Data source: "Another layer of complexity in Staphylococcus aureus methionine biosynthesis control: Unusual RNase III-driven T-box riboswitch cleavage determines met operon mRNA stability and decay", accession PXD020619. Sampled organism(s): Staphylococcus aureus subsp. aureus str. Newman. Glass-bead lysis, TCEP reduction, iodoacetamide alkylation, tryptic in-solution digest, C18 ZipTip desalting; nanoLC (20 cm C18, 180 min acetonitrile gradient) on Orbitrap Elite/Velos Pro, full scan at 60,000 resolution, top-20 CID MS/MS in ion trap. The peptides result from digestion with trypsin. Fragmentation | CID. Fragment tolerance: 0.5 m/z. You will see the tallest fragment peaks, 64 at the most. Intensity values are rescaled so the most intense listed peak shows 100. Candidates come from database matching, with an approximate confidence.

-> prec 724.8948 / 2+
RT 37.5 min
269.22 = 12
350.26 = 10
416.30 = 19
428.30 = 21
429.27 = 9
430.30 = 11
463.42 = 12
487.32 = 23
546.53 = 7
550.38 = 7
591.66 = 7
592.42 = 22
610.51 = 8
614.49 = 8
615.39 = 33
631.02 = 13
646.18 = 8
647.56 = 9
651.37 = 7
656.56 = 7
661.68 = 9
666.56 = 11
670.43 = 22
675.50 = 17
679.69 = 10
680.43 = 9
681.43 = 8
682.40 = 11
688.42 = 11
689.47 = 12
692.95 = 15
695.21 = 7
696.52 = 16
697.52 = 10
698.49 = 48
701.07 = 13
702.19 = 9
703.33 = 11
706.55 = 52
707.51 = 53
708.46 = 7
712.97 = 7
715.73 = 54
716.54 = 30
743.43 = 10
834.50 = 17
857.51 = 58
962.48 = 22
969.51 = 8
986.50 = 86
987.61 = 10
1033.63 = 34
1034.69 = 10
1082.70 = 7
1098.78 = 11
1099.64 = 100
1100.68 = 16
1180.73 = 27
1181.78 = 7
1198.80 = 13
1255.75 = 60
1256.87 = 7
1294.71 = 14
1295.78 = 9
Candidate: GK(+8.01)GVLENQGAAFNK(+8.01) (firm)
Modifications: a heavy SILAC label on K2 and a heavy SILAC label on K14 | Bonds covered: 12 of 13 | Measured neutral mass: 1447.775 Da | Stretches of unproven order: G9-A10
Identified fragments:
y2 269.22
y3 416.30
y4 487.32
y6 615.39
y7 743.43
y8 857.51
y9 986.50
y10 1099.64
y10 2+ 550.38
y11 1198.80
y12 1255.75
y13 2+ 696.52
b4 350.26
b5 463.42
b6 592.42
b7 706.55
b8 834.50
b10 962.48
b11 1033.63
b12 1180.73
b13 1294.71
y9-NH3 969.51
y10-NH3 1082.70
b7-H2O 688.42
b7-NH3 689.47
precursor-H2O 2+ 715.73
y9 M+1 987.61
b11 M+1 1034.69
y10 M+1 1100.68
b12 M+1 1181.78
y12 M+1 1256.87
b13 M+1 1295.78